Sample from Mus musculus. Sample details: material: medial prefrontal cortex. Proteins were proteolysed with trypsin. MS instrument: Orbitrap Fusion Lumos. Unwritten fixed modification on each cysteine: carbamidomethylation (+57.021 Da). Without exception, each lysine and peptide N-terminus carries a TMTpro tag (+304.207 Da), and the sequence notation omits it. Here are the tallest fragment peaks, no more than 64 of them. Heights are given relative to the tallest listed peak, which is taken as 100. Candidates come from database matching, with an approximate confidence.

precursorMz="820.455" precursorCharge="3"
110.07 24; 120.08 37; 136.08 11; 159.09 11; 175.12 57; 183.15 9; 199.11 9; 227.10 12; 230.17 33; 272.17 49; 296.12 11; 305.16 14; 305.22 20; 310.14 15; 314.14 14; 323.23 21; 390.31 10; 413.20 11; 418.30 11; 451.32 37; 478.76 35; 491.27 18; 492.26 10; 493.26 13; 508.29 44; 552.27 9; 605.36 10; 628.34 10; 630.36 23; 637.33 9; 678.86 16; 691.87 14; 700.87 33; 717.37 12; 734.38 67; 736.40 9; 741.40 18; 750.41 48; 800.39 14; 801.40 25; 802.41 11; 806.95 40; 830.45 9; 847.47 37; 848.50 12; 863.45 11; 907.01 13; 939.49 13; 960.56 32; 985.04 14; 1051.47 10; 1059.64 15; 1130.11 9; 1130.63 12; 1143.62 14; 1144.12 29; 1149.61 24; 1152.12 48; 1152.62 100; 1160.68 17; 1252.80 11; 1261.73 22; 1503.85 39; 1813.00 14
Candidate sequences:
#1 GERPPDLETTVILPESVFR (0.99)
Intensity explained: 54% | Species: Mus musculus | Measured neutral mass: 2458.343 Da
Fragment assignments: immonium F = 120.08, y1 = 175.12, internal-PE-CO = 199.11, internal-PE = 227.10, internal-PES-H2O = 296.12, y2-NH3 = 305.16, tag ion = 305.22, internal-PPD = 310.14, internal-PES = 314.14, internal-PESV = 413.20, b6 2+ = 478.76, y4 = 508.29, internal-PPDLE = 552.27, b3-NH3 = 630.36, y5 = 637.33, b10-H2O 2+ = 691.87, b10 2+ = 700.87, y6-NH3 = 717.37, y6 = 734.38, b11-H2O 2+ = 741.40, b11 2+ = 750.41, b12 2+ = 806.95, y7-NH3 = 830.45, y7 = 847.47, b6-NH3 = 939.49, y8 = 960.56, y17 2+ = 985.04, y9 = 1059.64, y10 = 1160.68, y11 = 1261.73, y13 = 1503.85, y16 = 1813.00